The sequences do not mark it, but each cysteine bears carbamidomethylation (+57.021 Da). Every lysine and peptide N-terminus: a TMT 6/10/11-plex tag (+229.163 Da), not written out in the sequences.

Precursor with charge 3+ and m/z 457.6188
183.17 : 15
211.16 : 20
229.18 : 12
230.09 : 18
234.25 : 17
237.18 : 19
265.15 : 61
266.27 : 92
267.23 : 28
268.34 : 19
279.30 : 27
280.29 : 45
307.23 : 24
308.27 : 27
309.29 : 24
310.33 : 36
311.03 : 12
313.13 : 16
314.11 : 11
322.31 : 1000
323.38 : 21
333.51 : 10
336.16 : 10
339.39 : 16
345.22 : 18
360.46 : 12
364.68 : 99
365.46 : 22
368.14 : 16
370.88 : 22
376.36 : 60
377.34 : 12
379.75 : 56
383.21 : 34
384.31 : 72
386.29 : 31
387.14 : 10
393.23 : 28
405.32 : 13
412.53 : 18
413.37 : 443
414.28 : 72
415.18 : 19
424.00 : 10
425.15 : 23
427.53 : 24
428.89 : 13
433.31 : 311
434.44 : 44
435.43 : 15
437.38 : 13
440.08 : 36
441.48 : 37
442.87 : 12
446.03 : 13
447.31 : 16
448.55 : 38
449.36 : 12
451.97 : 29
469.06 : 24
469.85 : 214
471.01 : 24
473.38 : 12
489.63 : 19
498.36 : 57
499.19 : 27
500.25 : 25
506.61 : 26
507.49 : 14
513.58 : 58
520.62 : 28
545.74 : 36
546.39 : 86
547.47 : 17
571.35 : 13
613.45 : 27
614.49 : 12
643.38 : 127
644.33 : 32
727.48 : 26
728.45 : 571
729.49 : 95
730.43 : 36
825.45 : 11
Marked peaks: 322.31 y4^2+, 728.45 b5, 413.37 b6^2+, 433.31 y2, 469.85 b7^2+, 643.38 y4, 364.68 b5^2+, 729.49 b5 isotope, 546.39 y3, 376.36 y1, 379.75 y5^2+, 434.44 y2 isotope, 644.33 y4 isotope, 386.29 b2, 613.45 b4, 307.23 b4^2+, 547.47 y3 isotope, 377.34 y1 isotope, 614.49 b4 isotope, 387.14 b2 isotope
Suggested sequence: GVNLDPLGK
Match probability: 0.99
Modified residues: only the fixed ones; Share of listed intensity explained: 67%; Organism: Homo sapiens

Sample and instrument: The biological material was derived from Homo sapiens. The protease here was trypsin. The fragmentation method was CID, and the measurements were made on Orbitrap Fusion. Fragment m/z values are accurate only to about 0.5.